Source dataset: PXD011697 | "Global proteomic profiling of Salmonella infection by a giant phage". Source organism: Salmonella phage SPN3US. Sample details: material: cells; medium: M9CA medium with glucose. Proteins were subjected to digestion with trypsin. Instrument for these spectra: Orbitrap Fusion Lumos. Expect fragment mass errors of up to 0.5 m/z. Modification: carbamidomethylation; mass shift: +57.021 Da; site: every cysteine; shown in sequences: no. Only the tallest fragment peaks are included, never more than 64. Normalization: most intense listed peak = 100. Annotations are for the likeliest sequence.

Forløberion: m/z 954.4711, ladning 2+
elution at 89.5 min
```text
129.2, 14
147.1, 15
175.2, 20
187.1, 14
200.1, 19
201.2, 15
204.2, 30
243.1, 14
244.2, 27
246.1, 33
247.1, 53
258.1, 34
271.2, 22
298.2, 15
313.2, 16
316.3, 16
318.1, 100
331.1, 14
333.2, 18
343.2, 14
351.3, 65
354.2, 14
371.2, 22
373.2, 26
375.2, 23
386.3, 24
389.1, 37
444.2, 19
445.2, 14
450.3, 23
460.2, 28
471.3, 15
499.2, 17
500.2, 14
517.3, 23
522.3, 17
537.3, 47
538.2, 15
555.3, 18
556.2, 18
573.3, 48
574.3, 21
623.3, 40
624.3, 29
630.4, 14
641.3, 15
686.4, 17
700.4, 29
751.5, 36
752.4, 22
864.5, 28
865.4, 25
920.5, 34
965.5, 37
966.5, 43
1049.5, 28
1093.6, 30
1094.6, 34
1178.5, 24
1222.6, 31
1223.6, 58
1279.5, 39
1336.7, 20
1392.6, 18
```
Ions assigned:
175.2 → y1
246.1 → y2
375.2 → y3
522.3 → y4
623.3 → y5
751.5 → y6
864.5 → y7
965.5 → y8
1093.6 → y9
1222.6 → y10
201.2 → b2
316.3 → b3
444.2 → b4
573.3 → b5
686.4 → b6
298.2 → b3-H2O
555.3 → b5-H2O
574.3 → b5 13C
752.4 → y6 13C
Suggested sequence: LSDQEIEQTLQTFEAR - 99%
Mods: none | Observed mass: 1906.928 Da | Residues whose order the peaks leave open: L1-S2